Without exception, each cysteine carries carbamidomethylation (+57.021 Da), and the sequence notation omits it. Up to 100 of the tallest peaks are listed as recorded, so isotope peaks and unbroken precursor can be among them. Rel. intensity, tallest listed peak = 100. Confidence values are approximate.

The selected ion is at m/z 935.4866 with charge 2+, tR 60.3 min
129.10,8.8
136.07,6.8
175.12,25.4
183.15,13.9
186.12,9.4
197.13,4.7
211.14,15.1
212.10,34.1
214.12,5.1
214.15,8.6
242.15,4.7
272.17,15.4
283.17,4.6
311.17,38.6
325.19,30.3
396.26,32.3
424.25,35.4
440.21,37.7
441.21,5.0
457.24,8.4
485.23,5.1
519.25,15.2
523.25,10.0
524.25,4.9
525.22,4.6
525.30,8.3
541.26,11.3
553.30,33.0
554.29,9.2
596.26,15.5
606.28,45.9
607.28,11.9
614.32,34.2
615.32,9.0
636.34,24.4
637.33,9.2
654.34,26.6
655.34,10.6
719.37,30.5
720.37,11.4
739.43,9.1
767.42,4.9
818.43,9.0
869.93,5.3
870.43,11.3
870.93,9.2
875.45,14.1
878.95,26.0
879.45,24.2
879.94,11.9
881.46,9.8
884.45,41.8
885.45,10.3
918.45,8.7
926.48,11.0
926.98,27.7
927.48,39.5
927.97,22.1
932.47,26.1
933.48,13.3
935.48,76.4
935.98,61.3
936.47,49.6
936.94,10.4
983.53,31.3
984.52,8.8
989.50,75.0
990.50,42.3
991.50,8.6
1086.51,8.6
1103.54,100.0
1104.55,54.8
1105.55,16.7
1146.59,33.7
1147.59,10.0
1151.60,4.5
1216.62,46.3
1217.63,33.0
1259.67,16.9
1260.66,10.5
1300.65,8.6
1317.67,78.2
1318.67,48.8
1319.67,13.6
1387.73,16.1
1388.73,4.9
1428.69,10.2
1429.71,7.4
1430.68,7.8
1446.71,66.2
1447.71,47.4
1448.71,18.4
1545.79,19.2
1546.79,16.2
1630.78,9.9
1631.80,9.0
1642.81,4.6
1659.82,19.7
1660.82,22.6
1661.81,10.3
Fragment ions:
175.12,y1
519.25,y4
606.28,y5
719.37,y6
818.43,y7
875.45,y8
932.47,y9
989.50,y10
1103.54,y11
1216.62,y12
1317.67,y13
1446.71,y14
1545.79,y15
1659.82,y16
878.95,y17²⁺
211.14,b2
325.19,b3
424.25,b4
553.30,b5
654.34,b6
767.42,b7
881.46,b8
1151.60,b12
1086.51,y11-NH3
1300.65,y13-NH3
1428.69,y14-H2O
1642.81,y16-NH3
869.93,y17-H2O²⁺
870.43,y17-NH3²⁺
636.34,b6-H2O
183.15,a2
396.26,a4
525.30,a5
926.48,p-H2O²⁺
926.98,p-NH3²⁺
935.48,p²⁺
186.12,internal NV-CO
212.10,internal PN
214.12,internal NV
311.17,internal PNV
440.21,internal PNVE
541.26,internal PNVET
441.21,internal PNVE+i
607.28,y5+i
720.37,y6+i
870.93,y17-NH3²⁺+i
879.45,y17²⁺+i
879.94,y17²⁺+2i
927.48,p-NH3²⁺+i
927.97,p-NH3²⁺+2i
933.48,y9+i
935.98,p²⁺+i
990.50,y10+i
991.50,y10+2i
1104.55,y11+i
1105.55,y11+2i
1217.63,y12+i
1318.67,y13+i
1319.67,y13+2i
1429.71,y14-H2O+i
1447.71,y14+i
1448.71,y14+2i
1546.79,y15+i
1660.82,y16+i
1661.81,y16+2i
Proposed sequence: LPNVETLNGGGVISSQER
Probability: 99%
Could also be: none in contention
Modified residues: none | Elemental formula: C78H132N24O29 | Precursor mass error: -0.3 ppm | Explained intensity: 78% | Bond coverage: 15 of 17 | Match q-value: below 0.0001 | Protein match: Ubiquitin-like domain-containing protein (A0A7M7T9E3) | Precursor neutral mass: 1868.959 Da

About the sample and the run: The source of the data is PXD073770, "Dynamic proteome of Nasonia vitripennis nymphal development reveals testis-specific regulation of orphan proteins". The sample under study is from Nasonia vitripennis. enzyme=trypsin. Instrument: Q Exactive HF.